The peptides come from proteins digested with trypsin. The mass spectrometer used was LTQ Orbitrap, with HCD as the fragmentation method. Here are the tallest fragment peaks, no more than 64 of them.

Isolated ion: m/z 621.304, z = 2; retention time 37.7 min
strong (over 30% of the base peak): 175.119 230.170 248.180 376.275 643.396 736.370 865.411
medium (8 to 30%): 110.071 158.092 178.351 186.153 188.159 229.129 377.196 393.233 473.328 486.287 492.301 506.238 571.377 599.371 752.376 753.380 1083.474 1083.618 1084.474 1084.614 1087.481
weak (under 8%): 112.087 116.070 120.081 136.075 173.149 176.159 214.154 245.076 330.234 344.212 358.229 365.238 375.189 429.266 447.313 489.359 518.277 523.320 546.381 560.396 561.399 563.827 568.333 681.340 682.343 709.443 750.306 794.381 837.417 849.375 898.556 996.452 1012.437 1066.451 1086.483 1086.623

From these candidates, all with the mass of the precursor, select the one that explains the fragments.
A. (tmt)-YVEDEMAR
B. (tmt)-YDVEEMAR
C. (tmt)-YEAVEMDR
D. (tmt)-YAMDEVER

Candidate A.

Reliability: confident, 99%
Explained peaks: y1 +R 175.119; y3 +MA 377.196; y4 +E 506.238; y6 +ED 750.306; y7 +V 849.375; b1 +(tmt)-Y 393.233; b2 +V 492.301; b4 +ED 736.370; b5 +E 865.411; b6 +M 996.452; y1-NH3 158.092; y2-NH3 229.129; a1 365.238; a5 837.417; Imm-R-NH3 112.087; Imm-Y 136.075; whole tag 230.170